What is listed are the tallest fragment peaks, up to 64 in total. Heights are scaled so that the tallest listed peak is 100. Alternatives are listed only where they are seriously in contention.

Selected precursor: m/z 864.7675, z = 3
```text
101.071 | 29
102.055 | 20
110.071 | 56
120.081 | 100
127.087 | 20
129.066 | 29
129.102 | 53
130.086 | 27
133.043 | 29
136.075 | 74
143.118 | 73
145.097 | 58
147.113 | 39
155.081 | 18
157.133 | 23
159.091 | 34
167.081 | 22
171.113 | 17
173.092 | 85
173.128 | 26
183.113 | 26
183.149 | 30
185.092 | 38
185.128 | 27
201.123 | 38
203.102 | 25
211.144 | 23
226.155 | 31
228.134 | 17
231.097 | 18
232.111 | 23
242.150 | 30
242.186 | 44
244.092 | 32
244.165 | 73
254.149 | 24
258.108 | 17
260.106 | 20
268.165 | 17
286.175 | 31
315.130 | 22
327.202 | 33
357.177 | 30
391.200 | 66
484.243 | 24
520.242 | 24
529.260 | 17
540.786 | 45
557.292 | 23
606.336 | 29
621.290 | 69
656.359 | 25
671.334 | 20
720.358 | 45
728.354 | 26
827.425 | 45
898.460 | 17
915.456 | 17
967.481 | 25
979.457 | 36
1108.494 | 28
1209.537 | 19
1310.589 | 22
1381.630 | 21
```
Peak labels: 147.113 y1 +K, 244.165 y2 +P, 391.200 y3 +M(ox), 520.242 y4 +E, 621.290 y5 +T, 720.358 y6 +V, 979.457 y8 +C(cam)V, 1108.494 y9 +E, 1209.537 y10 +T, 1310.589 y11 +T, 1381.630 y12 +A, 173.092 b2 +TA, 286.175 b3 +L, 529.260 b5 +QD, 671.334 b7 +AA, 728.354 b8 +G, 827.425 b9 +V, 898.460 b10 +A, 129.102 y1-H2O, 130.086 y1-NH3, 226.155 y2-H2O, 327.202 y3-CH4SO, 557.292 y5-CH4SO, 656.359 y6-CH4SO, 915.456 y8-CH4SO, 155.081 b2-H2O, 268.165 b3-H2O, 967.481 b11-H2O, 145.097 a2, 228.134 internal AGV, 258.108 internal DAA, 315.130 internal QDA, 357.177 internal LQD, 101.071 imm Q, 102.055 imm E, 133.043 imm C(cam)
Putative peptide: TALQDAAGVASLLATTEC(cam)VVTEM(ox)PK
Confidence: 0.99
Other candidates: none found
Modified residues: carbamidomethylation on C18 and oxidation on M23 | Formula: C109H186N28O40S2 | Calculated mass: 2591.2823 Da | Precursor neutral mass: 2591.281 Da | Stretches of unproven order: T1-A2, Q4-D5, S11-L13, C18-V19

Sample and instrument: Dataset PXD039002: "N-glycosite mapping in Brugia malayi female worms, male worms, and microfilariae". Organism(s): Brugia malayi. Recorded for this sample: material: microfilariae; time: microfilariae; treatment: PNGase F deglycosylation in 18O water; extract: total tryptic peptides (no enrichment). Digestion protease: trypsin. MS/MS on Q Exactive, fragmentation by HCD.